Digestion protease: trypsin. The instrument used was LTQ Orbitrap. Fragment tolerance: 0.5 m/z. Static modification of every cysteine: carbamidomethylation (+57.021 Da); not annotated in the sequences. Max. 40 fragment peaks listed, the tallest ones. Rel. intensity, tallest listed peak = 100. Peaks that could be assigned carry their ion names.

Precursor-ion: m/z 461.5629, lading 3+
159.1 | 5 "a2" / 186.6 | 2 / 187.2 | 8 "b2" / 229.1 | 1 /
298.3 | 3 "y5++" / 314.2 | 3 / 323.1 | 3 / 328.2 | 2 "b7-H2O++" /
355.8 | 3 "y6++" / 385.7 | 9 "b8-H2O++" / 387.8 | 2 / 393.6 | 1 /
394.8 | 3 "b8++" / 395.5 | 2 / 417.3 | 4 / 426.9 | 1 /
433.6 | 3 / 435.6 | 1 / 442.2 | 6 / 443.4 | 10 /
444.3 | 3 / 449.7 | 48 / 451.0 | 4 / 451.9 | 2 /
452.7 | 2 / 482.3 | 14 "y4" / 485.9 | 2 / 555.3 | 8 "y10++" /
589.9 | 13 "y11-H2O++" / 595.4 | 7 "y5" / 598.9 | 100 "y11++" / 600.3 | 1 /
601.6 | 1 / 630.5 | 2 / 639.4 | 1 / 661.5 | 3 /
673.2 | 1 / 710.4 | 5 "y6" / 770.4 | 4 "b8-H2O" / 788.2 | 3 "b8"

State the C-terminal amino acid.
K, that is, lysine.

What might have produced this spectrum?
DASGKDVDLSTFK (confidence 99%)

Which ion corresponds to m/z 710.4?
The annotation at m/z 710.4 is y6, which stands for the last 6 residues (DLSTFK), charge 1+.

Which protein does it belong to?
Glutathione peroxidase (Os02g0664000, Q6ESJ0), residues 87 to 99.